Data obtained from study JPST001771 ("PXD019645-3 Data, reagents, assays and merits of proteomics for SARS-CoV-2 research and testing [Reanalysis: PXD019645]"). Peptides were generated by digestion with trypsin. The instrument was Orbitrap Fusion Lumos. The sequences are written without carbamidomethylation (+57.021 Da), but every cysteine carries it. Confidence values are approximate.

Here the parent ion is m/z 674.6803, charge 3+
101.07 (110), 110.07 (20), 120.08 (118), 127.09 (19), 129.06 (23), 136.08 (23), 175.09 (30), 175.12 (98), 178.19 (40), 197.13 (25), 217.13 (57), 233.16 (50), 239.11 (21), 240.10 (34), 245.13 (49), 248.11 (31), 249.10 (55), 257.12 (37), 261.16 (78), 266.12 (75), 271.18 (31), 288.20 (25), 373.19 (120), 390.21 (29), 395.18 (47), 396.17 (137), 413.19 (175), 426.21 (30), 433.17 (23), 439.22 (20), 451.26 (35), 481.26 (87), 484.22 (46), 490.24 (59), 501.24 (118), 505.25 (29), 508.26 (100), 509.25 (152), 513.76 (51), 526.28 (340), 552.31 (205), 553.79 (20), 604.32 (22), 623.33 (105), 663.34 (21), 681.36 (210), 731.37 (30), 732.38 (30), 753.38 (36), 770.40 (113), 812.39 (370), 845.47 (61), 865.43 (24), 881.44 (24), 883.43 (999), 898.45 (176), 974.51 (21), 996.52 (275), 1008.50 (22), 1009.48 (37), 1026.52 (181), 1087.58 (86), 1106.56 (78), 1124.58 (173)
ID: QHFIPFQQIAMETYIR
P(correct): 99%
Modifications: none
Chemical formula: C94H140N24O24S
Matched intensity: 86%
Bonds covered: 14 of 15
Neutral mass: 2021.019 Da
Residues whose order the peaks leave open: Q1-H2
Assignments: a1 at 101.07 | imm H at 110.07 | imm F at 120.08 | imm Y at 136.08 | y1 at 175.12 | PF-CO internal at 217.13 | FI-CO internal at 233.16 | PF internal at 245.13 | b2-H2O at 248.11 | b2-NH3 at 249.10 | QQ internal at 257.12 | FI internal at 261.16 | b2 at 266.12 | y2-NH3 at 271.18 | y2 at 288.20 | PFQ internal at 373.19 | b3-H2O at 395.18 | b3-NH3 at 396.17 | b3 at 413.19 | AMET internal at 433.17 | y3 at 451.26 | PFQQ internal at 501.24 | b8-NH3++ at 505.25 | b4-H2O at 508.26 | b4-NH3 at 509.25 | b8++ at 513.76 | b4 at 526.28 | y4 at 552.31 | y9-H2O++ at 553.79 | b5 at 623.33 | y5 at 681.36 | b6 at 770.40 | y6 at 812.39 | y7 at 883.43 | b7 at 898.45 | y8 at 996.52 | b8-H2O at 1008.50 | b8-NH3 at 1009.48 | b8 at 1026.52 | y9-H2O at 1106.56 | y9 at 1124.58